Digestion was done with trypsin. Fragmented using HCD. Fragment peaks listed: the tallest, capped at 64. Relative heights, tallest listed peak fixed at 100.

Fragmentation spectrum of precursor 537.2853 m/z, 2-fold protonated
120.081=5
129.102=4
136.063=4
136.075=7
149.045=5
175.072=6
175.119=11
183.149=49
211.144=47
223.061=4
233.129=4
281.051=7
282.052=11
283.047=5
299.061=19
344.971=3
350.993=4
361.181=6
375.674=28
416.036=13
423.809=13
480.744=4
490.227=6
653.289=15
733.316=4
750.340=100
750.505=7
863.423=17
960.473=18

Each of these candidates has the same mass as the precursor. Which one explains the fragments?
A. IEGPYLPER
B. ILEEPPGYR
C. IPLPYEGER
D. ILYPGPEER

Candidate C, IPLPYEGER. b and y ions matched in the spectrum: 3 for A, 3 for B, 10 for C and 3 for D.

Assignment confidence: 99%
Ion assignments:
m/z 136.075: immonium Y
m/z 175.119: y1
m/z 183.149: a2
m/z 211.144: b2
m/z 361.181: y3
m/z 375.674: y6^2
m/z 480.744: y8^2
m/z 490.227: y4
m/z 653.289: y5
m/z 733.316: y6-NH3
m/z 750.340: y6
m/z 863.423: y7
m/z 960.473: y8